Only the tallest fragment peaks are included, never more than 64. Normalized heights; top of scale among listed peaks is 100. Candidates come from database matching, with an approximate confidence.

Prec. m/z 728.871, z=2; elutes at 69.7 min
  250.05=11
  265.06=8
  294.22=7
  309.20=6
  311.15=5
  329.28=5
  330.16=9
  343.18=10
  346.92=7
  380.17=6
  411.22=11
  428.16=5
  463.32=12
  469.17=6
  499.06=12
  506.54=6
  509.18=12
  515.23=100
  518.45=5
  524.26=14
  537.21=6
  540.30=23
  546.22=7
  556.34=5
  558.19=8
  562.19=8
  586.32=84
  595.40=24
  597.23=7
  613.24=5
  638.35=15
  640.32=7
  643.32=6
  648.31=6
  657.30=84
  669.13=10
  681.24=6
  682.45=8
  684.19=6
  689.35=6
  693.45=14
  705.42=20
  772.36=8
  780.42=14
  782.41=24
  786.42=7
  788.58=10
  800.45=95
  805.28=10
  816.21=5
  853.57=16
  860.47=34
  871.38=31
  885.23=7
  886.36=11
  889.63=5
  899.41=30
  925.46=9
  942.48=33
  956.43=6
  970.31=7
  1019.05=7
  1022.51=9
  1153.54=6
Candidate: EVEEAVE(+14.02)AAPAAEK (prob. 85%); or something else (prob. 15%)
Elemental formula: C62H101N15O25
Calculated monoisotopic mass: 1455.7093 Da
Matched intensity: 54%
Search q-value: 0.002
Protein match: Small ribosomal subunit protein eS1 (CGC20_0740, E9BRS2)
Precursor neutral mass: 1455.727 Da
Residues the ladder does not order: E1-A5, E7-A8, P10-K14
Explained peaks:
515.23  y5
586.32  y6
800.45  y8
899.41  y9
558.19  b5
871.38  b8
942.48  b9
469.17  b4-H2O
540.30  b5-H2O
772.36  a7
1153.54  a12
330.16  a3 or y3-NH3
657.30  y7 or b6
782.41  y8-H2O or b7-H2O

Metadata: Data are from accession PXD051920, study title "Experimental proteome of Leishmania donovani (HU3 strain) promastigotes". Biological source: Leishmania donovani. Conditions of this sample: strain: HU3; material: promastigote cells; time: mid-logarithmic growth phase; medium: RPMI with 10% fetal bovine serum and hemin. Digestion enzyme: trypsin. The instrument in this experiment was LTQ Orbitrap Velos. Fragment m/z values are accurate only to about 0.5.